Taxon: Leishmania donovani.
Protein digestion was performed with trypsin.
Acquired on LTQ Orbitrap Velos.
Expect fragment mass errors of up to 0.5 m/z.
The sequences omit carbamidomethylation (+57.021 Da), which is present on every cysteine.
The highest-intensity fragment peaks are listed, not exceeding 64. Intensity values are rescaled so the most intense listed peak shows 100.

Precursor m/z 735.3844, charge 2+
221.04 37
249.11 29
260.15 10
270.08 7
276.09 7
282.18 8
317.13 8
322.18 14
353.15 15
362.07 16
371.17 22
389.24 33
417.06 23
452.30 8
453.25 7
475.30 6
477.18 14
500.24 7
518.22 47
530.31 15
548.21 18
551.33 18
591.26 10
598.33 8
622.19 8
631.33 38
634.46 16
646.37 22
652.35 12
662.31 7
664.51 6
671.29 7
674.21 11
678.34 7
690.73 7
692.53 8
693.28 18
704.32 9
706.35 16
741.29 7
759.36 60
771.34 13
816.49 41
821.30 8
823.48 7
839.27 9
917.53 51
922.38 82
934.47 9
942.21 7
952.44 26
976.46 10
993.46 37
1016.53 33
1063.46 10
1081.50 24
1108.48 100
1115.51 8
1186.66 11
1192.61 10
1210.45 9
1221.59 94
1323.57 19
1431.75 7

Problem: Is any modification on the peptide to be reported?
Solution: No, none to report.

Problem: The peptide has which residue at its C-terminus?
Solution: It is lysine (K).

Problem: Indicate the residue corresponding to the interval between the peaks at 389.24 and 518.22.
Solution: Difference 128.98, in line with glutamate (E) (residue mass 129.04).

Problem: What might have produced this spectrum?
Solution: TFIDAYQLEELK - 0.99

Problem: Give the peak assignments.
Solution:
221.04  a2
249.11  b2
260.15  y2
362.07  b3
371.17  y3-H2O or y6-H2O++
389.24  y3
477.18  b4
500.24  y4-H2O
518.22  y4
530.31  b5-H2O
548.21  b5
631.33  y5
693.28  b6-H2O
741.29  y6-H2O
759.36  y6
821.30  b7-H2O
839.27  b7
922.38  y7
934.47  b8-H2O
952.44  b8
976.46  y8-NH3
993.46  y8
1063.46  b9-H2O
1081.50  b9
1108.48  y9
1210.45  b10
1221.59  y10
1323.57  b11

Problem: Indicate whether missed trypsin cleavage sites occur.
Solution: It has none.